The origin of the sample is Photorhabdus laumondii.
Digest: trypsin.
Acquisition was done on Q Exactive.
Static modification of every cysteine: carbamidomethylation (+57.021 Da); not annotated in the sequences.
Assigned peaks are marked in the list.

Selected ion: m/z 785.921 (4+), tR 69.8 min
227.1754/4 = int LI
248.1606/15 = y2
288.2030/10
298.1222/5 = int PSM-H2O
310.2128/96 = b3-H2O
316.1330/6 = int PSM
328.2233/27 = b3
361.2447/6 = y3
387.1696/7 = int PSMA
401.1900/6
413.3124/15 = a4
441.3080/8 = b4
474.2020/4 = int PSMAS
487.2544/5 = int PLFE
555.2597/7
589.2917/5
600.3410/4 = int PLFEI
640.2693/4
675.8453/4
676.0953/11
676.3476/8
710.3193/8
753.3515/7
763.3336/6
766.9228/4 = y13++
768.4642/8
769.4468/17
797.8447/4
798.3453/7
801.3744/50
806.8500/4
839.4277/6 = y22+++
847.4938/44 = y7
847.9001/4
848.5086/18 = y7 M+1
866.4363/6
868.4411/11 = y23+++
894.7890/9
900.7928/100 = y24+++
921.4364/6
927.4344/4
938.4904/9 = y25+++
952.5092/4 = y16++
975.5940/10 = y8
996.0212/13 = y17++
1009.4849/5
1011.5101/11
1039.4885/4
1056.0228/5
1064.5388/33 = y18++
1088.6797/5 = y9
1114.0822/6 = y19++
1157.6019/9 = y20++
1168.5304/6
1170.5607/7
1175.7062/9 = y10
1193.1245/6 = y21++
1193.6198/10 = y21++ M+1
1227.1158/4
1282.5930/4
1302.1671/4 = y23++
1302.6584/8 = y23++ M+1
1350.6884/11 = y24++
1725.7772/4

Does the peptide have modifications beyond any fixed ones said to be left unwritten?
No, none.

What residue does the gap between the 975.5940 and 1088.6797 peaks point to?
A residue mass of 113.0841, that of leucine or isoleucine (L/I), matches the observed gap of 113.0857.

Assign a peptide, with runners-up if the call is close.
LTLIPSMASVHSELENNESLKPLFEITK, probability 99%

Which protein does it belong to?
DUF945 family protein (GPY51_03915, A0A6L9JGS7), residues 109 to 136.